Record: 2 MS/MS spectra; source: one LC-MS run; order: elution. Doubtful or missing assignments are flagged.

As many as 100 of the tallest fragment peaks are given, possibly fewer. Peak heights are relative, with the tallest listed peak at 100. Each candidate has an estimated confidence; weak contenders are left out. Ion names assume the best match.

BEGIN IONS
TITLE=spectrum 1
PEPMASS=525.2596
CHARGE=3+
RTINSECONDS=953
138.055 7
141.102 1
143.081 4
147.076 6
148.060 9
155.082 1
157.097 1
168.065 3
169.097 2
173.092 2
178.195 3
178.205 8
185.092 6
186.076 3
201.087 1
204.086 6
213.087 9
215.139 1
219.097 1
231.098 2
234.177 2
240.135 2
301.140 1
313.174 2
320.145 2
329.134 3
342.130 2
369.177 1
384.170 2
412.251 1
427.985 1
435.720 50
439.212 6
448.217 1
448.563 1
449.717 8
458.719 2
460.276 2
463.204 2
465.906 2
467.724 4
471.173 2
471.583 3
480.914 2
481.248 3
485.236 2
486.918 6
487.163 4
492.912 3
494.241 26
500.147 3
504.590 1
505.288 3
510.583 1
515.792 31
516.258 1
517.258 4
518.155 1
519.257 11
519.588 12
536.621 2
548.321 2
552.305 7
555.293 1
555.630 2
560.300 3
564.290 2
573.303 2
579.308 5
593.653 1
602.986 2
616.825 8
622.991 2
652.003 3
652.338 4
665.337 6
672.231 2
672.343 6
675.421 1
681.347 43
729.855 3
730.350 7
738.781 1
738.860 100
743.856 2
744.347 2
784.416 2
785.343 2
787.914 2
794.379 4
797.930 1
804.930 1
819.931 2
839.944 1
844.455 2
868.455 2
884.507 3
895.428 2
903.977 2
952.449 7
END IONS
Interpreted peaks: 844.455 [y7]; 552.305 [y9++ +KM]; 616.825 [y10++ +E]; 681.347 [y11++ +E]; 738.860 [y12++ +D]; 492.912 [y12+++]; 213.087 [b2 +PD]; 342.130 [b3 +E]; 471.173 [b4 +E]; 672.343 [y11-H2O++]; 729.855 [y12-H2O++]; 730.350 [y12-NH3++]; 185.092 [a2]; 519.257 [precursor-H2O+++]; 519.588 [precursor-NH3+++]
Leading candidate: PDEEKMTRRSPLD (95%)
Modifications: none
Matched intensity: 40%
Bond coverage: 5 of 12

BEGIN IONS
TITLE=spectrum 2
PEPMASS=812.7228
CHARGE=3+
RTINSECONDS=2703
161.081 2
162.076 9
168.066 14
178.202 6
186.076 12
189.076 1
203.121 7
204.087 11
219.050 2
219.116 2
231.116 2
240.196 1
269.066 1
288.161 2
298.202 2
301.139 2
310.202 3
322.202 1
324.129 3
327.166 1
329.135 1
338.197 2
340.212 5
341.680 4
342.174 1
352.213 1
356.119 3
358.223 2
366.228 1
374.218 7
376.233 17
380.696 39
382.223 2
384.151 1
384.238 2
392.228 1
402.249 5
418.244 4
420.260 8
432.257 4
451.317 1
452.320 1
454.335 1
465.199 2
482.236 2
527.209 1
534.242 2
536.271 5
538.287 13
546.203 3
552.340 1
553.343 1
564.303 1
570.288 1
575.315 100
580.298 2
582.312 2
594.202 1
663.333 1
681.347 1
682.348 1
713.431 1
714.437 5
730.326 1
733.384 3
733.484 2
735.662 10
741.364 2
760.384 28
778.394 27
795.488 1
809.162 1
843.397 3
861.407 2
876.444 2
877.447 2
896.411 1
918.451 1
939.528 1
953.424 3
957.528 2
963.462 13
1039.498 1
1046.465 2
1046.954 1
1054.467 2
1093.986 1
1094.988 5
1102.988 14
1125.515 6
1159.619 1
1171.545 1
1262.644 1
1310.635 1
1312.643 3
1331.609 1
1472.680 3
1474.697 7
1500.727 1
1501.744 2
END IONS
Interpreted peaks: none made
Leading candidate: no reliable match

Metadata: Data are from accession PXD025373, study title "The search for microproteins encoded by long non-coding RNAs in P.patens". Source species: Physcomitrium patens. Recorded for this sample: material: gametophore; extract: endogenous peptides. Peptides analyzed as is, no protease digest. Fragmentation: HCD; instrument: Q Exactive HF.